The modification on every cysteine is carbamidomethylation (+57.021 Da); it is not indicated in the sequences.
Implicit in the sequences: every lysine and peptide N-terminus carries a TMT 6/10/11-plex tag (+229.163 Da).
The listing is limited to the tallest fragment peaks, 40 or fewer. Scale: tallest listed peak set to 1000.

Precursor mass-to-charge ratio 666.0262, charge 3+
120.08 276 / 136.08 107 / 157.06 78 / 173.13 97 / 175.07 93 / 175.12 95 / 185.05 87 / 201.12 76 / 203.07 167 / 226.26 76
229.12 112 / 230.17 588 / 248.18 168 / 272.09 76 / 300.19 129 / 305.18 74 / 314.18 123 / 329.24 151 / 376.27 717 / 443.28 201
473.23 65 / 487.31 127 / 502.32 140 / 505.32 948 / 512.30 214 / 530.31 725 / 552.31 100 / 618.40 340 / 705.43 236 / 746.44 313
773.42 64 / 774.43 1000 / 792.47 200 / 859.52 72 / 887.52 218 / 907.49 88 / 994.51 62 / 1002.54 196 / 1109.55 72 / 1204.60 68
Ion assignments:
120.08 → F immonium
157.06 → internal-SS-H2O
173.13 → internal-SL-CO
175.07 → internal-SS
185.05 → internal-DS-H2O
201.12 → internal-SL
203.07 → internal-DS
229.12 → internal-LD
230.17 → whole tag
329.24 → b1
376.27 → y1
443.28 → b2
473.23 → internal-PFLD
487.31 → y2-H2O
502.32 → a3
505.32 → y2
512.30 → b3-H2O
530.31 → b3
618.40 → y3
705.43 → y4
746.44 → a5
774.43 → b5
792.47 → y5
859.52 → a6
887.52 → b6
907.49 → y6
1002.54 → b7
1109.55 → y8
1204.60 → b9
Possible identities: {"VNSPFLDSDSSLEK": "99%"}
Mass error: +0.1 ppm | Cleavages seen: 12 of 13 | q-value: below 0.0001 | Order not shown by the fragments: P4-F5

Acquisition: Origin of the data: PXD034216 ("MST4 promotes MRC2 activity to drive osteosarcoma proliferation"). Taxon: Homo sapiens. Sample details: strain: SaOS-2; material: osteosarcoma cells; tmt mix: MST4 overexpression and empty vector control, three replicates each. Protease for the digest: trypsin. Which instrument and fragmentation? Orbitrap Fusion and HCD.